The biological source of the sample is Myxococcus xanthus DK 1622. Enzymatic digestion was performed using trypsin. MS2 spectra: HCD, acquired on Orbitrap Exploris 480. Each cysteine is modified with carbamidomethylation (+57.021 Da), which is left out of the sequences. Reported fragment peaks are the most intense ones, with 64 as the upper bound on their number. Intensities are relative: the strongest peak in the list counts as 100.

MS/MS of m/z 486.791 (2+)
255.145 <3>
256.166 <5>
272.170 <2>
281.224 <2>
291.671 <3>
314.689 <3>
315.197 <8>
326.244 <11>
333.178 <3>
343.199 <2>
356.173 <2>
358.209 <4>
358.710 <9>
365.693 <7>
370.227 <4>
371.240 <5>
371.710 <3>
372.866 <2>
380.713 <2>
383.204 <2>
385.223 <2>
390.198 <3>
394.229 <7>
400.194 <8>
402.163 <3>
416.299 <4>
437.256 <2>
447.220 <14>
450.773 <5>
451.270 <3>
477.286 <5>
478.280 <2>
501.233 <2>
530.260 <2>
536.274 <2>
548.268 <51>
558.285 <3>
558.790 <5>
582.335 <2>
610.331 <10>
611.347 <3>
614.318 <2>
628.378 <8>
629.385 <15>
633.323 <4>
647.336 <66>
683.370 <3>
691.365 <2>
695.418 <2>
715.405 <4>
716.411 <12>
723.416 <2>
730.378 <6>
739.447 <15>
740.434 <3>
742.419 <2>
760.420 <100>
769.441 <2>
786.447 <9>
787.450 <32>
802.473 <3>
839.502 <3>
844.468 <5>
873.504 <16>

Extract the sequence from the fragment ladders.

The neutral mass of the precursor (m/z 486.791, 2+) is 971.567 Da.

y series, C-terminal residue first, counted from water plus a proton (19.018):
y ion 333.178: +314.160 = maybe K + W; order not shown
y ion 390.198: +57.020 = G
y ion 447.220: +57.022 = G
y ion 548.268: +101.048 = T
y ion 647.336: +99.068 = V
y ion 760.420: +113.084 = L/I
y ion 873.504: +113.084 = L/I
Final y -> MH+: 99.07 = V

So far the sequence reads VLLVTGG[gap 314.160], with masses in place of the unread parts. I and L are not distinguished.

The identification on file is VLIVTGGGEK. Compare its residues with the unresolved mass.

GEK accounts for the 314.160 gap (calc. 314.159).
Peptide mass: 971.565 Da (calculated).

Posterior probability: 99%
Fragment assignments: b(3) at 326.244; y(3) at 333.178; y(8)-H2O(2+) at 371.710; y(8)(2+) at 380.713; y(4) at 390.198; y(9)(2+) at 437.256; y(5) at 447.220; precursor-NH3(2+) at 478.280; y(6)-H2O at 530.260; y(6) at 548.268; y(7) at 647.336; y(8) at 760.420; y(9) at 873.504